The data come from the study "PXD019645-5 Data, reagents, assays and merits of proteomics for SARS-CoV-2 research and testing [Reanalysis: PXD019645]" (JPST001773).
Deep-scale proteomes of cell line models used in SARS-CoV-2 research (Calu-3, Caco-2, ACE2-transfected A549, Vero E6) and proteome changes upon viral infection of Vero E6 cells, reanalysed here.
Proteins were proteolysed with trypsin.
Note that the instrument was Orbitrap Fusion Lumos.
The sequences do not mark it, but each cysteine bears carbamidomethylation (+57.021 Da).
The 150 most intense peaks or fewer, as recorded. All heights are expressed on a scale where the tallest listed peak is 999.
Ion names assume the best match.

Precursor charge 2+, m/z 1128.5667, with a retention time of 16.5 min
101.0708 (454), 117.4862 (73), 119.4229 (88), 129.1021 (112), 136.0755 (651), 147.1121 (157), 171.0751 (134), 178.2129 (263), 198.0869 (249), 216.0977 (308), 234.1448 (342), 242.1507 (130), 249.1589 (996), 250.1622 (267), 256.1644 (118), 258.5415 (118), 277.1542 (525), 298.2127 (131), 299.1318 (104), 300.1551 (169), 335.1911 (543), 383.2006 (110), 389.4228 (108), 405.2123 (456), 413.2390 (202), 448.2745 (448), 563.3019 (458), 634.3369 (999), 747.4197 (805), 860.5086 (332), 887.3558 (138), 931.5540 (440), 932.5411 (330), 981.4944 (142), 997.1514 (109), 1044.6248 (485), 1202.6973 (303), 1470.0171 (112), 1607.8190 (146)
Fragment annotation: 101.0708 is imm. Q | 129.1021 is y1-H2O | 136.0755 is imm. Y | 147.1121 is y1 | 198.0869 is int(QS-H2O) | 216.0977 is int(QS) | 234.1448 is y2 | 242.1507 is int(IQ) | 249.1589 is a2 | 250.1622 is a2 M+1 | 256.1644 is int(ALA) | 277.1542 is b2 | 298.2127 is int(LAL) | 300.1551 is int(LAD) | 335.1911 is y3 | 405.2123 is b3 | 413.2390 is int(LLAD) | 448.2745 is y4 | 563.3019 is y5 | 634.3369 is y6 | 747.4197 is y7 | 860.5086 is y8 | 931.5540 is y9 | 981.4944 is y20-H2O²⁺ | 1044.6248 is y10 | 1202.6973 is y12
Possible identities:
1) YIQSTGSSDDSALALLADITSK | very high, 99%
Molecular formula: C96H158N24O38
Mass error: +0.9 ppm
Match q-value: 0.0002
Residues the ladder does not order: Y1-I2, S4-D10, S11-A12